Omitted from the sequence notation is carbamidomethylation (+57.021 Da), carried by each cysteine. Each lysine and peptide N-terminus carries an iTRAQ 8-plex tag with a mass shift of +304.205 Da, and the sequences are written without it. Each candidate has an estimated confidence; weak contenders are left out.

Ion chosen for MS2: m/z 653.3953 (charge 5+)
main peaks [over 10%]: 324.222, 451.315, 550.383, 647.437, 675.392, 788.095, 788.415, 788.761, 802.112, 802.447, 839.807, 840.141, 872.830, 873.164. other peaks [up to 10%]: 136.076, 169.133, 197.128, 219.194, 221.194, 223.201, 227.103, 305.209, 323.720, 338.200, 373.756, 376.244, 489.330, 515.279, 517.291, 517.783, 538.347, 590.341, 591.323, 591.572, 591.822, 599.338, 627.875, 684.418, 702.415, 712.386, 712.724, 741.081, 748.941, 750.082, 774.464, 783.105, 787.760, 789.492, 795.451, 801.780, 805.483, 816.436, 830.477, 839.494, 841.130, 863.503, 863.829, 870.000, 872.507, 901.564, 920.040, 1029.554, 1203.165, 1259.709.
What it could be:
- EGVQDQLDKLDRELVGLVPVK (0.90)
Elemental formula: C124[13C]21H248N37[15N]3O43 | Monoisotopic mass: 3261.9065 Da | Error: +10.3 ppm | Protein match: AAA+ ATPase domain-containing protein (PHATRDRAFT_42728, B7FPB9) | Residues: 214-234 | Protein's organism: Phaeodactylum tricornutum | Order not shown by the fragments: E1-V3, Q4-E13
Marked peaks: {"169.133": "internal VP-CO", "197.128": "internal VP", "305.209": "cleaved tag", "324.222": "y3++", "373.756": "y4++", "451.315": "y1", "550.383": "y2", "590.341": "b3", "647.437": "y3", "712.386": "b13+++", "712.724": "b13+++ isotope", "750.082": "b14+++", "783.105": "b15+++", "802.112": "b16+++", "802.447": "b9-H2O++", "839.807": "b17+++", "840.141": "b17+++ isotope", "872.830": "b18+++", "873.164": "b18+++ isotope"}

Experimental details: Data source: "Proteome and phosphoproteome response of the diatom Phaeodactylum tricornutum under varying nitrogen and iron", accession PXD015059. The biological source of the sample is Phaeodactylum tricornutum. The sample: material: cells. Cleavage enzyme: trypsin. Spectra were acquired on LTQ Orbitrap Velos.